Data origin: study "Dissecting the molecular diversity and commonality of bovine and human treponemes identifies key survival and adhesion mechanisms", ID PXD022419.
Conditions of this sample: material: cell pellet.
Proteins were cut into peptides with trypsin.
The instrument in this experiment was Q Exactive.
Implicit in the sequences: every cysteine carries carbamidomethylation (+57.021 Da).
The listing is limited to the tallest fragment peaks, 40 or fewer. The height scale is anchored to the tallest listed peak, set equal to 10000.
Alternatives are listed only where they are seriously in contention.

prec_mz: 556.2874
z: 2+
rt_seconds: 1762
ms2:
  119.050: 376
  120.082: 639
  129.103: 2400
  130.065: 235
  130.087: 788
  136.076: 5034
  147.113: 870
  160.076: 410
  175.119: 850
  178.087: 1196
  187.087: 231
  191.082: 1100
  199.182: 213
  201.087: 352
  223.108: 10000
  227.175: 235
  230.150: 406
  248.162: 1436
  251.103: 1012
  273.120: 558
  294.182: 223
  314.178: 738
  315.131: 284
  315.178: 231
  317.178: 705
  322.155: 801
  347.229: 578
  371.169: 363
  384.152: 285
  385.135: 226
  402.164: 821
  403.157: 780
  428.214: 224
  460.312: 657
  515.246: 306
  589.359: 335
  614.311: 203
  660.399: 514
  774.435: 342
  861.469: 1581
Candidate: SYSNAELVTK [99%]
Precursor error: +4.1 ppm | Cleavages seen: 8 of 9 | Stretches of unproven order: S1-Y2
Fragment ions: 147.113 y1 | 248.162 y2 | 347.229 y3 | 460.312 y4 | 589.359 y5 | 660.399 y6 | 774.435 y7 | 861.469 y8 | 251.103 b2 | 129.103 y1-H2O | 130.087 y1-NH3 | 230.150 y2-H2O | 223.108 a2 | 201.087 internal AE | 273.120 internal SNA | 315.131 internal NAE | 402.164 internal SNAE | 428.214 internal NAEL | 136.076 immonium Y